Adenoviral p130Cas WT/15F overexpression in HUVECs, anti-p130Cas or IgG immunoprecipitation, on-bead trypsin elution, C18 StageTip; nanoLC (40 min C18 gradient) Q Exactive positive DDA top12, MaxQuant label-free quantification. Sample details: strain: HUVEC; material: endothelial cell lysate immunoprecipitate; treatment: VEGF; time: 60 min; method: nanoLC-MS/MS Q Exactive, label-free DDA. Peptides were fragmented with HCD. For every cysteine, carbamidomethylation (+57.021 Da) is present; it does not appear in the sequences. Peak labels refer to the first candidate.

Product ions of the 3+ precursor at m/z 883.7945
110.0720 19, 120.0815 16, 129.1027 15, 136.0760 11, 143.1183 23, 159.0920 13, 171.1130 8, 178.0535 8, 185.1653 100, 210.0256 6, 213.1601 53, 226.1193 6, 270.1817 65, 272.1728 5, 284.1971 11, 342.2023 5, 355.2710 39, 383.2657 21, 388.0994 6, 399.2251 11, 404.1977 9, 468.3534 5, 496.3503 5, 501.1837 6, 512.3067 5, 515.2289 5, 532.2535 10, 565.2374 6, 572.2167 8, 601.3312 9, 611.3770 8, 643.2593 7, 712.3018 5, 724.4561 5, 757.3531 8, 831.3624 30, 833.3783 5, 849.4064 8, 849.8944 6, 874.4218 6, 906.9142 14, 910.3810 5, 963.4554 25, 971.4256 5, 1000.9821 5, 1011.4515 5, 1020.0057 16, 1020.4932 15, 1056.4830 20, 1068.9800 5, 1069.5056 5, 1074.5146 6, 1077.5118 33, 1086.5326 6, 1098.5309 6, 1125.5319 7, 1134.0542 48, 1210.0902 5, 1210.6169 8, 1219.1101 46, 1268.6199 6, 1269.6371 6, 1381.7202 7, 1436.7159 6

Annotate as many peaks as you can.
- y3, 404.1977
- y4, 532.2535
- y7, 831.3624
- y9, 1056.4830
- y14 2+, 849.4064
- y15 2+, 906.9142
- y16 2+, 963.4554
- y17 2+, 1020.0057
- y18 2+, 1077.5118
- y19 2+, 1134.0542
- y21 2+, 1219.1101
- b2, 213.1601
- b3, 270.1817
- b4, 383.2657
- b5, 496.3503
- b6, 611.3770
- b7, 724.4561
- y4-NH3, 515.2289
- y19-NH3 2+, 1125.5319
- y21-H2O 2+, 1210.0902
- a2, 185.1653
- a4, 355.2710
- a5, 468.3534
- int. GI-CO, 143.1183
- int. GI, 171.1130
- int. PQ, 226.1193
- int. GIL, 284.1971
- int. ILD, 342.2023
- int. GILD, 399.2251
- int. PSDQH, 565.2374
- int. PSDQHF, 712.3018
- imm(H), 110.0720
- imm(F), 120.0815

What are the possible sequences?
#1 LVGILDILDEENRLPQPSDQHFT [very strong, 99%]